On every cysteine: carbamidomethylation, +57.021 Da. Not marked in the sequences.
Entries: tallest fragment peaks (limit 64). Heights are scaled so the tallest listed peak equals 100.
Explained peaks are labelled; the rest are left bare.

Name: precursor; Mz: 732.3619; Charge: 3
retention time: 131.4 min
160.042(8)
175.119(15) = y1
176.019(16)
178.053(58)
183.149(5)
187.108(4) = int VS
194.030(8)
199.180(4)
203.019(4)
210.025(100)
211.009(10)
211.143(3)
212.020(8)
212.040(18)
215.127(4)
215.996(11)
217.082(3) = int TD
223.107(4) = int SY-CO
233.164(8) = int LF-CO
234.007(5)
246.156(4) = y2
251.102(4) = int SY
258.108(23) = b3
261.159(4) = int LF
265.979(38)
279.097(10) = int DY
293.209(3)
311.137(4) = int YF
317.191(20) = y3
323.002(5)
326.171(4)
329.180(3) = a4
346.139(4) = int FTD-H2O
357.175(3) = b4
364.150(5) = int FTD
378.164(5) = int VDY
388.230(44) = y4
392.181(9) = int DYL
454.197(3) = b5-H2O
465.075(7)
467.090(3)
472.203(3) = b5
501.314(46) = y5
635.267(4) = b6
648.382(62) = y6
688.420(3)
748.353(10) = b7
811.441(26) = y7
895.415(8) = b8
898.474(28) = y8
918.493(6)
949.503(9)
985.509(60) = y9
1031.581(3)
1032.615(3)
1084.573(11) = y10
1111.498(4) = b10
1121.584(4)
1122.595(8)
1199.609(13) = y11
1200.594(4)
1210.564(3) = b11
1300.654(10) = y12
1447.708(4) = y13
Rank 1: GAEVDYLFTDVSSYFLAAAR (confidence 99%)
Protein: Pyochelin synthetase PchF (pchF, Q9HWG4) | Species: Pseudomonas aeruginosa | Measured neutral mass: 2194.064 Da | Order taken from the database: G1-E3

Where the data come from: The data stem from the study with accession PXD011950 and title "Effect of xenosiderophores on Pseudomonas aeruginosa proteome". This sample is of Pseudomonas aeruginosa PAO1 origin. Cells lysed by sonication; protein precipitated with ammonium acetate in methanol, reduced, alkylated and digested with trypsin; nanoLC-MS/MS on an EASY-nLC 1000 with a Q Exactive Plus, label-free shotgun proteomics. Protein digestion was performed with trypsin.